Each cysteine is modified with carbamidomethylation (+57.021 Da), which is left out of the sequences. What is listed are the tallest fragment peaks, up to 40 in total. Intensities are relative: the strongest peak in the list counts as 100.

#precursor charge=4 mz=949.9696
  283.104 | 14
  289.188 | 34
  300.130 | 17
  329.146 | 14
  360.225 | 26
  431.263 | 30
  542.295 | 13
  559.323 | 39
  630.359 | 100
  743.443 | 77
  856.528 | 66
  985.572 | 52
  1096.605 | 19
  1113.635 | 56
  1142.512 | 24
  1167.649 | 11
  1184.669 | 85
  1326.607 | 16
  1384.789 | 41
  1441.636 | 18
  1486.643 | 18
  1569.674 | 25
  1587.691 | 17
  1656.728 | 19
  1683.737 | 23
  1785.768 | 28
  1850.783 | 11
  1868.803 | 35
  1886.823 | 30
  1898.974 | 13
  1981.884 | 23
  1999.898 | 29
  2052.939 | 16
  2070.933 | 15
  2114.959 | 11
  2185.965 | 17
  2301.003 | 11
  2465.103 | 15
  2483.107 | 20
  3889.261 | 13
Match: GQNPLFQSHMWDGSAETLADNLSIAQELLAQAAAAK - near certain
Mods: none
Calculated monoisotopic mass: 3795.8526 Da
Stretches of unproven order: G1-N3, P4-W11, G13-A15, N21-L22, S23-I24, A34-K36
Fragment matches: y(7) (630.359); y(12) (1184.669); y(8) (743.443); y(9) (856.528); y(11) (1113.635); y(10) (985.572); y(14) (1384.789); y(6) (559.323); b(17)-18 (1868.803); y(3) (289.188); y(5) (431.263); b(17) (1886.823); b(18) (1999.898); b(16) (1785.768); y(4) (360.225); b(18)-18 (1981.884); b(23)-17 (2483.107); b(15) (1656.728); y(11)-17 (1096.605); b(12) (1441.636); b(20) (2185.965); b(3) (300.130); b(19)-18 (2052.939); b(11) (1326.607); b(19) (2070.933); int(AQE) (329.146); b(3)-17 (283.104); y(6)-17 (542.295); y(12)-17 (1167.649)

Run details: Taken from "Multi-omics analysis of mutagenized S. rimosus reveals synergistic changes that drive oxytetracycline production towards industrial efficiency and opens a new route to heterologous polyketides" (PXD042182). The sample is from Streptomyces rimosus subsp. rimosus. Sample conditions: material: cells. Digest: trypsin. Measurements were performed with Q Exactive HF as the instrument. Fragment m/z values are singly charged equivalents where a charge could be assigned, and as recorded otherwise.